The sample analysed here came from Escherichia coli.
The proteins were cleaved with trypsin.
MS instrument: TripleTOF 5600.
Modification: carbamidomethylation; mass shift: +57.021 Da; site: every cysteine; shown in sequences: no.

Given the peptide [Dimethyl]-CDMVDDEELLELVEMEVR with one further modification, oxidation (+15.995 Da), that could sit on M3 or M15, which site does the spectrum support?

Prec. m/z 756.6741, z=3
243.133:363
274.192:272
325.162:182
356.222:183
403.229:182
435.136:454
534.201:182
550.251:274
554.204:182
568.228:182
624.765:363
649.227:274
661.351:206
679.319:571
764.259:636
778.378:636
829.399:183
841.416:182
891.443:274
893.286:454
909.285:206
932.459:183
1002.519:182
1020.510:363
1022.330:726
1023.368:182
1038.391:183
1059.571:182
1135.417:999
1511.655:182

b6 at 764.259, b8 at 1022.330 and b9 at 1135.417 will fit M15 but will not fit M3. The site is M15, that is, [Dimethyl]-CDMVDDEELLELVEM[Oxidation]EVR.

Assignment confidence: fairly high
Ions assigned: 243.133 = EL internal; 274.192 = y2; 403.229 = y3; 435.136 = b3; 534.201 = b4; 649.227 = b5; 679.319 = y5; 764.259 = b6; 778.378 = y6; 891.443 = y7; 893.286 = b7; 1020.510 = y8; 1022.330 = b8; 1135.417 = b9